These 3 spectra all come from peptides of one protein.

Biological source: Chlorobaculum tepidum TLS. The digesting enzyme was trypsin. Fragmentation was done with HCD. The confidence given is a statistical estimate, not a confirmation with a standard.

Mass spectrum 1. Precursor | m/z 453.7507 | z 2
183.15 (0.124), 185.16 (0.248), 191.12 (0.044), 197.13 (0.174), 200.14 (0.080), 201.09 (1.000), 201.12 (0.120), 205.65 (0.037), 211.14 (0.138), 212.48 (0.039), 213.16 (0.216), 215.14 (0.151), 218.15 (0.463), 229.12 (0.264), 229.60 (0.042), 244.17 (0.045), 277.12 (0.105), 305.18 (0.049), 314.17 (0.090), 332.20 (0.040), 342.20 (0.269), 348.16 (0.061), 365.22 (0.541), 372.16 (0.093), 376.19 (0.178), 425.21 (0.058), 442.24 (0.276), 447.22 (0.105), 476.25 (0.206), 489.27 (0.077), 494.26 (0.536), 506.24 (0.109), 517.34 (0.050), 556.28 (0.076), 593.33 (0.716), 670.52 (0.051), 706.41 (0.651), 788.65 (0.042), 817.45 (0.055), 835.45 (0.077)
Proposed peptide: AEIVEFAK
Chance of being right: 99%
Fragment ions: 185.16 is int(IV-CO), 200.14 is y(2)-H2O, 201.09 is b(2), 201.12 is y(2)-NH3, 213.16 is int(IV), 218.15 is y(2), 229.12 is int(VE), 277.12 is int(EF), 314.17 is b(3), 342.20 is int(EIV), 348.16 is int(EFA), 365.22 is y(3), 376.19 is int(VEF), 447.22 is int(VEFA), 476.25 is y(4)-H2O, 489.27 is int(IVEF), 494.26 is y(4), 593.33 is y(5), 706.41 is y(6), 817.45 is y(7)-H2O, 835.45 is y(7)

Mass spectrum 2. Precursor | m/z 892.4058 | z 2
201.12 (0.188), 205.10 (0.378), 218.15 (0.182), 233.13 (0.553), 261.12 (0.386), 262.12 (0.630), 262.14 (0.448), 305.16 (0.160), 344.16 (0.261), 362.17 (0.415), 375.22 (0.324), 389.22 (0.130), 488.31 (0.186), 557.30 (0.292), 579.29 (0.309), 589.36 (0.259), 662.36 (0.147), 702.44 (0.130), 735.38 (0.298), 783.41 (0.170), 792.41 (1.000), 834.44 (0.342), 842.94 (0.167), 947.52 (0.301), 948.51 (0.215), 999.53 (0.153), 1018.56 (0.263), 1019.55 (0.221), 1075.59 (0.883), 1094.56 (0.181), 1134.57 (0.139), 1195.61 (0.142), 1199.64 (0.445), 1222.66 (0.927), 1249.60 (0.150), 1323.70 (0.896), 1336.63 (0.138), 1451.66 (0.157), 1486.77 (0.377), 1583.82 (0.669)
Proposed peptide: FGGADSDDADMLTLIDK
Chance of being right: 99%
Fragment ions: 205.10 is b(2), 262.12 is b(3), 262.14 is y(2), 375.22 is y(3), 488.31 is y(4), 589.36 is y(5), 702.44 is y(6), 948.51 is y(8), 1019.55 is y(9), 1134.57 is y(10), 1249.60 is y(11), 1336.63 is y(12), 1451.66 is y(13)

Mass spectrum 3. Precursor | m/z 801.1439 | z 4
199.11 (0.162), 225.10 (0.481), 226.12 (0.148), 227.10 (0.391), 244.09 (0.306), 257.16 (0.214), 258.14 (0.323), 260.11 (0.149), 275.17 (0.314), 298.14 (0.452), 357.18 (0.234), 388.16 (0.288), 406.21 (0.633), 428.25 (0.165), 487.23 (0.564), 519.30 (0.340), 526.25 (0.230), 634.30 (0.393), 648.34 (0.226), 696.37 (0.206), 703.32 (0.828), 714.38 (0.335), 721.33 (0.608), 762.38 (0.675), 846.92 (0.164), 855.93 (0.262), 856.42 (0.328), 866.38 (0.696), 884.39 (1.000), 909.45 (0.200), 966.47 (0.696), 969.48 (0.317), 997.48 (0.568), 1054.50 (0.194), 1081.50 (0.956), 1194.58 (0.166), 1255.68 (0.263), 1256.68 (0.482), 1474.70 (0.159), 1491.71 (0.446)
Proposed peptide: HSYVFSYIGTQADKLPEALDGFNELMQK
Chance of being right: 99%
Fragment ions: 199.11 is int(PE-CO), 225.10 is b(2), 227.10 is int(PE), 244.09 is int(NE), 257.16 is y(2)-H2O, 258.14 is y(2)-NH3, 260.11 is int(MQ), 275.17 is y(2), 298.14 is int(PEA), 357.18 is int(NEL), 388.16 is b(3), 406.21 is y(3), 428.25 is int(ADKL), 487.23 is b(4), 519.30 is y(4), 526.25 is int(PEALD), 634.30 is b(5), 648.34 is y(5), 703.32 is b(6)-H2O, 721.33 is b(6), 762.38 is y(6), 846.92 is b(15)-H2O²⁺, 855.93 is b(15)²⁺, 866.38 is b(7)-H2O, 884.39 is b(7), 909.45 is y(7), 966.47 is y(8), 969.48 is a(8), 997.48 is b(8), 1054.50 is b(9), 1081.50 is y(9), 1194.58 is y(10), 1491.71 is y(13)

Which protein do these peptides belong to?
Peptidase, M16 family (CT1548, Q8KC77).

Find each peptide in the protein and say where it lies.
FGGADSDDADMLTLIDK (317-333), AEIVEFAK (456-463), HSYVFSYIGTQADKLPEALDGFNELMQK (821-848).

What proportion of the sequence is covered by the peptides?
They account for 53 of the protein's 955 residues (6%).